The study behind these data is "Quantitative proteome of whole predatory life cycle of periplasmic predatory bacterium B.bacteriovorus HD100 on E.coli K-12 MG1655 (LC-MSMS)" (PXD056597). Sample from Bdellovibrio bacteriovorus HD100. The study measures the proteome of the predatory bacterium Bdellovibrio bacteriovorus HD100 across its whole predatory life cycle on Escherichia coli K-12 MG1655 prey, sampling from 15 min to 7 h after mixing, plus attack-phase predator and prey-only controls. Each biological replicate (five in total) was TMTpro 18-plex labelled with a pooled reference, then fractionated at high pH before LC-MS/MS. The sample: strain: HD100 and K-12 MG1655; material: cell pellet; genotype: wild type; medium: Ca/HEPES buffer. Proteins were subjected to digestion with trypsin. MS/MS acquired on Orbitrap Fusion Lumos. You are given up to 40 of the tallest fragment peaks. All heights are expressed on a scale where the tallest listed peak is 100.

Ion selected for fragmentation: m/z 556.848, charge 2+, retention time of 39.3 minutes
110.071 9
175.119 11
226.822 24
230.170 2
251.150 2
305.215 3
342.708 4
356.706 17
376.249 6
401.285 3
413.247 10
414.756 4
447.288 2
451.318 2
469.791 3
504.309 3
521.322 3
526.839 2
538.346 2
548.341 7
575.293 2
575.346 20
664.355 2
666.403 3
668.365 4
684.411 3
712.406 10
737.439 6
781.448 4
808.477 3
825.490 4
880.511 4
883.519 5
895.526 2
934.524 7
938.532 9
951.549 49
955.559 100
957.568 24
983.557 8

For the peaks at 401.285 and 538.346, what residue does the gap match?
Delta = 137.061; match: histidine (H) (residue mass 137.059).

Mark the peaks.
b4 (575.346) | b5^2+ (356.706) | y1 (175.119) | b6^2+ (413.247) | b5 (712.406) | Imm-H (110.071) | y7 (737.439) | b1 (376.249) | b6 (825.490) | a5 (684.411) | y4-NH3 (521.322) | b7^2+ (469.791) | y3 (401.285) | b3 (504.309) | y6 (666.403) | cleaved tag (305.215) | y4 (538.346) | b2 (447.288)

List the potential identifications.
  (+304.21)-AAGAHLLR, probability 99%

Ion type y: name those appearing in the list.
y1, y3, y4, y6 and y7.

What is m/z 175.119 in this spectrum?
At m/z 175.119: y1, corresponding to the last residue (R), charge 1+.

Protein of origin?
3-deoxy-7-phosphoheptalonate synthase/chorismate mutase (aroAG, Q6MHQ5), residues 105 to 112.